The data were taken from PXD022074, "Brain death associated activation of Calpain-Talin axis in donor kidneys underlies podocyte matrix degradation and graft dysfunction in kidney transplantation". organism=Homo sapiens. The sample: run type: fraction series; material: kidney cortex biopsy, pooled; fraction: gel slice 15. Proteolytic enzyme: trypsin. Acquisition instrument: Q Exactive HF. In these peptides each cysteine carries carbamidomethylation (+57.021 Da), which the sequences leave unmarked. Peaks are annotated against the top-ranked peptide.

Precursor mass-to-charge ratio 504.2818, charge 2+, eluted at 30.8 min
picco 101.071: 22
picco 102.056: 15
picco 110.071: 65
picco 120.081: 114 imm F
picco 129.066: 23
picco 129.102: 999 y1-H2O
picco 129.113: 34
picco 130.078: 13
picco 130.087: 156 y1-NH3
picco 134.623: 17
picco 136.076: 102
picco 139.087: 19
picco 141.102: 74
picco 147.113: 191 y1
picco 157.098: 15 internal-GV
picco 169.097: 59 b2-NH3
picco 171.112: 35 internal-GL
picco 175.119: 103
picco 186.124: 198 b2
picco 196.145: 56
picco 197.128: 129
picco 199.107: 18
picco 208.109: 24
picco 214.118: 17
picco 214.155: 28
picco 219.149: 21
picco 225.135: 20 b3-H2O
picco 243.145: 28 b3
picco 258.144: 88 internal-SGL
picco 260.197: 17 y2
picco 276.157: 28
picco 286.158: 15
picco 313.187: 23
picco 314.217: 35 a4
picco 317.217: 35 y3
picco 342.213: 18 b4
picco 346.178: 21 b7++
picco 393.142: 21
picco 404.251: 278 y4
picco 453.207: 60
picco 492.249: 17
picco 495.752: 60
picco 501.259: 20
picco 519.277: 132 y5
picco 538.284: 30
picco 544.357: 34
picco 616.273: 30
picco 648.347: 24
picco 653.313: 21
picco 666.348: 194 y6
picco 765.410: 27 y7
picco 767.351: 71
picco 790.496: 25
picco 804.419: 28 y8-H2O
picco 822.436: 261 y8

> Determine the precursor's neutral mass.
That works out to 1006.549 Da: (m/z − 1.00728) × 2.

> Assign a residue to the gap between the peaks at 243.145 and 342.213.
The observed gap, 99.068, agrees with the residue mass of valine (V), 99.068.

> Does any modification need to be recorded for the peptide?
Yes, the peptide has deamidation on N6.

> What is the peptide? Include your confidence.
GKGVFN[Deamidated]SGLK
Chance of being right: 0.99